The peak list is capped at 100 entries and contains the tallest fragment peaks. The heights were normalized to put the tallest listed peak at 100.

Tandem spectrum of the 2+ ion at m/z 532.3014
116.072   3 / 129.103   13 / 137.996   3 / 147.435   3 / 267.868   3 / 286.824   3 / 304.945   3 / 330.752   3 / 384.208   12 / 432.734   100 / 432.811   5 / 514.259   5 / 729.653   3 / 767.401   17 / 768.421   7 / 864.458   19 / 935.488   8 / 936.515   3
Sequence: KAPPTERPAP
Conf.: 90%
Not ruled out: none
Mods: none
Elemental formula: C47H78N14O14
Share of listed intensity explained: 75%
Backbone bonds with an ion: 4 of 9
Protein: DNA-binding transcriptional regulator, LysR family (SAMN02745219_00444, A0A1M6BM66)
Measured neutral mass: 1062.588 Da
Residues the ladder does not order: P4-A9
What each peak is: y1+ at 116.072 | y7+ at 767.401 | y7++ at 384.208 | y8+ at 864.458 | y8++ at 432.734 | y9+ at 935.488

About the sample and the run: Biological source: Desulfofundulus sp. TPOSR. The sample: strain: TPOSR (DSM 110707); genome: GCF_011393055.1; material: cells; treatment: lactate (20 mM) as electron donor; time: mid-exponential phase. Digestion was done with trypsin. Fragmentation: HCD; instrument: Orbitrap Exploris 480.